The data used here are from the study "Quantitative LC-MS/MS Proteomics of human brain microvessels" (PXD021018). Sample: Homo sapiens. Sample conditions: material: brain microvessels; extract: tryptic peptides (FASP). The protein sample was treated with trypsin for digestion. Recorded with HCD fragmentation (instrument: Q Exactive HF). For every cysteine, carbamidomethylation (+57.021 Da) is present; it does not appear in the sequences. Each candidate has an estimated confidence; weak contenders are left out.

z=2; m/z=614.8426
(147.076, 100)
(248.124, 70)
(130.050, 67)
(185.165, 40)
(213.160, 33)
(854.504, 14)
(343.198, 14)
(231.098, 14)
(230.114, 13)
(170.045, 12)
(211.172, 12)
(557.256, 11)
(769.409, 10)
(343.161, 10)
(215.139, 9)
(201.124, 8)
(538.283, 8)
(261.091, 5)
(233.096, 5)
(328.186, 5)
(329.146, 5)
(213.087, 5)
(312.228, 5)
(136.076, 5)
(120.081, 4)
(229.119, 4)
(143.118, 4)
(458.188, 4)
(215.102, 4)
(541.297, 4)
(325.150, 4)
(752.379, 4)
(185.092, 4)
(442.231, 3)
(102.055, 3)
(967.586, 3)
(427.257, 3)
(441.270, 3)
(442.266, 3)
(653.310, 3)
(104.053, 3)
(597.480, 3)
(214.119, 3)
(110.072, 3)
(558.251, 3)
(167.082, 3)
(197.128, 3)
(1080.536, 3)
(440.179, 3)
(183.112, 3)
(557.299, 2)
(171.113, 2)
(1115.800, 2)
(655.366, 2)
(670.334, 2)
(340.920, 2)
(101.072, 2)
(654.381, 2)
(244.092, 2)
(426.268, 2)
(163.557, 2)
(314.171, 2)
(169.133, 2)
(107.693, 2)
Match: LVVENVDVLTQ 99%
Molecular formula: C54H93N13O19
Peak assignments:
| m/z | ion |
|---|---|
| 147.076 | y1 |
| 248.124 | y2 |
| 213.160 | b2 |
| 312.228 | b3 |
| 441.270 | b4 |
| 654.381 | b6 |
| 769.409 | b7 |
| 130.050 | y1-NH3 |
| 230.114 | y2-H2O |
| 231.098 | y2-NH3 |
| 343.198 | y3-H2O |
| 442.266 | y4-H2O |
| 538.283 | b5-NH3 |
| 752.379 | b7-NH3 |
| 185.165 | a2 |
| 197.128 | internal LT-H2O |
| 201.124 | internal VE-CO |
| 214.119 | internal NV |
| 215.102 | internal VD |
| 215.139 | internal LT |
| 229.119 | internal VE |
| 244.092 | internal EN |
| 314.171 | internal VDV |
| 325.150 | internal VEN-H2O |
| 328.186 | internal VVE |
| 329.146 | internal NVD |
| 343.161 | internal VEN |
| 427.257 | internal VDVL |
| 442.231 | internal VVEN |
| 458.188 | internal ENVD |
| 101.072 | immonium Q |
| 102.055 | immonium E |